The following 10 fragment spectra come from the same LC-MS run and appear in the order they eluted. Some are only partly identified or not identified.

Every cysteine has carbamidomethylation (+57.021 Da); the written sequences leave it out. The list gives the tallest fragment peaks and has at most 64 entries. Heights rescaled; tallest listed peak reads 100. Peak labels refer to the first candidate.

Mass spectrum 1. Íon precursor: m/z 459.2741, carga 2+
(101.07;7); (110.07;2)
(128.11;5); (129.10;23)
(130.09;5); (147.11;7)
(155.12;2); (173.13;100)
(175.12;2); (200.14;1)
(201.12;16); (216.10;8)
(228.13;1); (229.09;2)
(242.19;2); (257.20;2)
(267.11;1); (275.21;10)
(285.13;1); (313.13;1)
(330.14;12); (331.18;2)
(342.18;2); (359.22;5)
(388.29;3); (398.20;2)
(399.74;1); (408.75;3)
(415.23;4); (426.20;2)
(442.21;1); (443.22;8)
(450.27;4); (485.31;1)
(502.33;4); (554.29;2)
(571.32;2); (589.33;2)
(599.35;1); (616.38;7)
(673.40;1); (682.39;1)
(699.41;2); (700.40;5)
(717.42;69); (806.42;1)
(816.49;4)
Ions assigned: y1 (147.11), y2 (275.21), y1-18 (129.10), y1-17 (130.09), y2-18 (257.20), parent-18^2 (450.27)
Putative peptide: KEVANTKK
Confidence: 25%
Other contenders: ASGDAKIKK (15%)
The fragments do not clearly separate these candidates.

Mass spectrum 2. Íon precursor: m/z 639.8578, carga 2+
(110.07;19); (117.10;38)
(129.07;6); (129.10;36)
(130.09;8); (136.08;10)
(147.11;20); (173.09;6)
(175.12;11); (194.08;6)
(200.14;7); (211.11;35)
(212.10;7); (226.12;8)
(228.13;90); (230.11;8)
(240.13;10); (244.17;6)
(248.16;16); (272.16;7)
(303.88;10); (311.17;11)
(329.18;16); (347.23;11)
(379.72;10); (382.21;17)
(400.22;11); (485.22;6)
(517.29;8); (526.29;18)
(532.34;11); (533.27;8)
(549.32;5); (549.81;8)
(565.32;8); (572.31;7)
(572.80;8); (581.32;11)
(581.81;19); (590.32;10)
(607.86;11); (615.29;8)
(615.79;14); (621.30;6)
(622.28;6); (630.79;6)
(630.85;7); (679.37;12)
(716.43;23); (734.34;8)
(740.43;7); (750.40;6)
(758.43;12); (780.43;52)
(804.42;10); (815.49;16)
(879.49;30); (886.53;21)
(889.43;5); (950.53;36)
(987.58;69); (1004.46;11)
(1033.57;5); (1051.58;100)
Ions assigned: y1 (147.11), y2 (248.16), y3 (347.23), y5 (532.34), y6 (679.37), y7 (780.43), y8 (879.49), y9 (950.53), y10 (1051.58), y10^2 (526.29), y11^2 (590.32), b2 (228.13), b3 (329.18), b4 (400.22), y1-18 (129.10), y1-17 (130.09), y7-64 (716.43), y8-64 (815.49), y9-64 (886.53), y10-64 (987.58), y10-18 (1033.57), y10-18^2 (517.29), y11-18^2 (581.32), y11-17^2 (581.81), b2-17 (211.11), b3-18 (311.17), b4-18 (382.21), a2 (200.14), parent-64^2 (607.86), parent-18^2 (630.85), internal TA (173.09), internal QT-18 (212.10), internal QT (230.11), internal TAV (272.16)
Putative peptide: VQTAVTM(+15.99)GKVTK
Confidence: 75%
Other contenders: VQTAVTM(+15.99)KGVTK (20%)
The fragments do not clearly separate these candidates.

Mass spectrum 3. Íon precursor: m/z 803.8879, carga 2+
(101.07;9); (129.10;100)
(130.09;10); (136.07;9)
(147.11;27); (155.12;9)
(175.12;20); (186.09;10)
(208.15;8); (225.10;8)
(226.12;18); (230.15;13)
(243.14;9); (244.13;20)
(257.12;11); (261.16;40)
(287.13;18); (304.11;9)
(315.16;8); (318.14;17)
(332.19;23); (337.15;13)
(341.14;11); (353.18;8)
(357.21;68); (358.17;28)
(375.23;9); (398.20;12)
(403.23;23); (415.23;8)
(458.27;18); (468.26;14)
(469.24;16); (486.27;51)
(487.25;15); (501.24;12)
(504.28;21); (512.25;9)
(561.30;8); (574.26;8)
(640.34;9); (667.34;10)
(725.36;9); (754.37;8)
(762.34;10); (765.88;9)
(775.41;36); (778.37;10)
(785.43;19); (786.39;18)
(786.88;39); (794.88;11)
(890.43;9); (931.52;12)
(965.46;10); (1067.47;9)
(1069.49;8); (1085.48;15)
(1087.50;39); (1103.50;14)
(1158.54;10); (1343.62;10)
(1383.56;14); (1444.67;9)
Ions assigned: no ion series assigned
Putative peptide: not identified

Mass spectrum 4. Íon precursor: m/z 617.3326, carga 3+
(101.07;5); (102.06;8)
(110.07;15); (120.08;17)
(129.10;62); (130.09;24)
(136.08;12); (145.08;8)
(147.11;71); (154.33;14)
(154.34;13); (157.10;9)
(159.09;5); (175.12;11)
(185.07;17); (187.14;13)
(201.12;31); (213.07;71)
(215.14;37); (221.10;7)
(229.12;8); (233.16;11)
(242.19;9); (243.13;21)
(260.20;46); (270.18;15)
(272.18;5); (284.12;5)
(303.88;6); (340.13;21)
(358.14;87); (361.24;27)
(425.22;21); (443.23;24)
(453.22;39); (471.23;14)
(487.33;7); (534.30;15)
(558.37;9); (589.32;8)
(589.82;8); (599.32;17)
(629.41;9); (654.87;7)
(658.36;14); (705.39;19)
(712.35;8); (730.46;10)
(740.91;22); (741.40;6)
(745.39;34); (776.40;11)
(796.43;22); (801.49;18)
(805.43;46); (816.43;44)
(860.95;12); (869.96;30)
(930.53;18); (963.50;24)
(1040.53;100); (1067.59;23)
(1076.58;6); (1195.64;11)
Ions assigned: no ion series assigned
Putative peptide: unknown
Some peaks fit a peptide that may have been co-isolated: GVLFASGQNLAR, charge 2, m/z 616.84; its peaks: b2 (157.10), y1 (175.12), b3 (270.18), y6 (658.36), y7 (745.39), y8 (816.43), y9 (963.50), y10 (1076.58)

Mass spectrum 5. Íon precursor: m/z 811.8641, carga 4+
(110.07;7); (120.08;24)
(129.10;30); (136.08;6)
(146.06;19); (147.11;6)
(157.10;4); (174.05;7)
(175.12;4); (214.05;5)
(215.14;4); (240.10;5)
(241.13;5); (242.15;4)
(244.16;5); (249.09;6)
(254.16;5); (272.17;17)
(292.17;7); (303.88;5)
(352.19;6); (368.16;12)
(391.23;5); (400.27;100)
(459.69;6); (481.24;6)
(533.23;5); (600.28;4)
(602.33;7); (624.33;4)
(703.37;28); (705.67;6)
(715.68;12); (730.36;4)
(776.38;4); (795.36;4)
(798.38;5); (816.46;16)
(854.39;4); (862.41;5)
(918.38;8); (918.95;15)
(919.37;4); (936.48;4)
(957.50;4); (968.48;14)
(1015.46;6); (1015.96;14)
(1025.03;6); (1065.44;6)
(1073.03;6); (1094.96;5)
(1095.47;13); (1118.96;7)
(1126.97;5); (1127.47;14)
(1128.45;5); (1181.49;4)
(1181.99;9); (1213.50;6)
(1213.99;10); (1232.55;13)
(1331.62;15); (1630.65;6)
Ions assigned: no ion series assigned
Putative peptide: no confident match

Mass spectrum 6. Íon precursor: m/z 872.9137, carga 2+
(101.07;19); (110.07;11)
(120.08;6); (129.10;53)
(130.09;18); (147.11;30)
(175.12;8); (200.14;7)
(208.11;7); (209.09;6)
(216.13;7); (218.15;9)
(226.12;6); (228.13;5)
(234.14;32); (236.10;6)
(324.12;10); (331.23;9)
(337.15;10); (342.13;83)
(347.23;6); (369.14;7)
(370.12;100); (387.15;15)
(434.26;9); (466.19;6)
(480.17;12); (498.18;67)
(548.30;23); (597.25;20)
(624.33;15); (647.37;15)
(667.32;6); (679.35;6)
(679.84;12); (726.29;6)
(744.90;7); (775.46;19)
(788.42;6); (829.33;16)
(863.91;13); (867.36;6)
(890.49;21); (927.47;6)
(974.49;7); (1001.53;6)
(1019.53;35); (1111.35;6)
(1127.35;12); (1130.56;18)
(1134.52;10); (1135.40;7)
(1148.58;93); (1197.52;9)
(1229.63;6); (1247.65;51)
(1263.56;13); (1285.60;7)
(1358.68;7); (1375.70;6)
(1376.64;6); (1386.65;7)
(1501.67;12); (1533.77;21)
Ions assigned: no ion series assigned
Putative peptide: unknown

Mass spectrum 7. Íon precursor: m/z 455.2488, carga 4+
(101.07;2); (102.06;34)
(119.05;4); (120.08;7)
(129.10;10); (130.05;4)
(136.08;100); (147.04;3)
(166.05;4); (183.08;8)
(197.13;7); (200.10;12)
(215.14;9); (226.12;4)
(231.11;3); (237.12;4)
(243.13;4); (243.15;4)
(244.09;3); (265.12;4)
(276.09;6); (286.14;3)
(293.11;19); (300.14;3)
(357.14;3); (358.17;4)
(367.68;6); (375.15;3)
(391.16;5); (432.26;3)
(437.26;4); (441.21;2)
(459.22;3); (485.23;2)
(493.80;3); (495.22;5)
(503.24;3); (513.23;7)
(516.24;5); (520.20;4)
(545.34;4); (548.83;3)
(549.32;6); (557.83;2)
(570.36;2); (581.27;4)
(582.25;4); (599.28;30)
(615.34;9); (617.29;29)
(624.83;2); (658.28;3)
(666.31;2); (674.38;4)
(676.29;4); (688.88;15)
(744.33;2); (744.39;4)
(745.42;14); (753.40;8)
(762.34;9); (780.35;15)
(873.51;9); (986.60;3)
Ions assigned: no ion series assigned
Putative peptide: unassigned

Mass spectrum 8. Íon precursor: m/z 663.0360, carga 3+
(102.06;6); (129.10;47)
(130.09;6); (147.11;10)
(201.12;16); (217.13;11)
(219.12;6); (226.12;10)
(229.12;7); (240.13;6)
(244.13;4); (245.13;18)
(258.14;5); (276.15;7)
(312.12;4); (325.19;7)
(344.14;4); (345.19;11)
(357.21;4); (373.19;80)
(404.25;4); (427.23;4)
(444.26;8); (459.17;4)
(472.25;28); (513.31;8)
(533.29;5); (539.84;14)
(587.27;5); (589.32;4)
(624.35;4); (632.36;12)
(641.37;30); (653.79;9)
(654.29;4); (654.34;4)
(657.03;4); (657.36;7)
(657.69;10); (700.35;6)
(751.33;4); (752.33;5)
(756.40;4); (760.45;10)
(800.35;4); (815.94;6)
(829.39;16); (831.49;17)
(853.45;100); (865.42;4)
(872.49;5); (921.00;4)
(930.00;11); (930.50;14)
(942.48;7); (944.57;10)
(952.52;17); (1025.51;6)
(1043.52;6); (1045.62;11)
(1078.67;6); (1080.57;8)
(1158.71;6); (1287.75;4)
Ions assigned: no ion series assigned
Putative peptide: not identified

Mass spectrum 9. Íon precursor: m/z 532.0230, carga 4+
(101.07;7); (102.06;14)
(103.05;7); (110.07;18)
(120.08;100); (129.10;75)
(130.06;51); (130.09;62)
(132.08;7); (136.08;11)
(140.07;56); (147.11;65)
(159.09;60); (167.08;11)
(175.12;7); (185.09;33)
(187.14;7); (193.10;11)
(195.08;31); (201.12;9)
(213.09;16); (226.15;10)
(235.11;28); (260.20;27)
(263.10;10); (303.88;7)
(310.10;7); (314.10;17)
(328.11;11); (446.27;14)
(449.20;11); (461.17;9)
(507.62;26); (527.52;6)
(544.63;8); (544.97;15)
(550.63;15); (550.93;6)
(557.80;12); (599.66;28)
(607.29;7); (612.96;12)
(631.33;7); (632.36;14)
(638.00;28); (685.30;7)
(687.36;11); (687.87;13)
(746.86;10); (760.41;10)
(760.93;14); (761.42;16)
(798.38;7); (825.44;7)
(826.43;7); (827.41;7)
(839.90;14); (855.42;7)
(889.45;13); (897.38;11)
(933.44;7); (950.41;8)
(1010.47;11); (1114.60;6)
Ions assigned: no ion series assigned
Putative peptide: not identified

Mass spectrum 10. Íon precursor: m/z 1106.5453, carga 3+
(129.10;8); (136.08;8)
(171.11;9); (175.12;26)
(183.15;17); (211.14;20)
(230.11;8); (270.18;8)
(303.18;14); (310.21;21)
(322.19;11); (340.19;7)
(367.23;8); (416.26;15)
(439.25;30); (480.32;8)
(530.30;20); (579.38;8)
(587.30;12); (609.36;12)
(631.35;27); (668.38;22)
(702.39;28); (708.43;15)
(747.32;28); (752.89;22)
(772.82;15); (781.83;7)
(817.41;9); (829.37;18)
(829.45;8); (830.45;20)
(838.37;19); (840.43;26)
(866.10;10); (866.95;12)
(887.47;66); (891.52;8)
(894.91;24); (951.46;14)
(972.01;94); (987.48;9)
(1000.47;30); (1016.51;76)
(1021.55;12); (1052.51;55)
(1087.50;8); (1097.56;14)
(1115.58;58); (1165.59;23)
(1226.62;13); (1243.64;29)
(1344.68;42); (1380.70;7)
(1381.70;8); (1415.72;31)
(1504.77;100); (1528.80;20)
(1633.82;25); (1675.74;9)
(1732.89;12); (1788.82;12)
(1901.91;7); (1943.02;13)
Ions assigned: no ion series assigned
Putative peptide: unassigned

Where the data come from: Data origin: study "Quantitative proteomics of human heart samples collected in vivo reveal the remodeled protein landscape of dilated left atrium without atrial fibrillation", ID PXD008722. The specimen is from Homo sapiens. Digestion was done with trypsin. The instrument was Q Exactive, and the fragmentation method was HCD.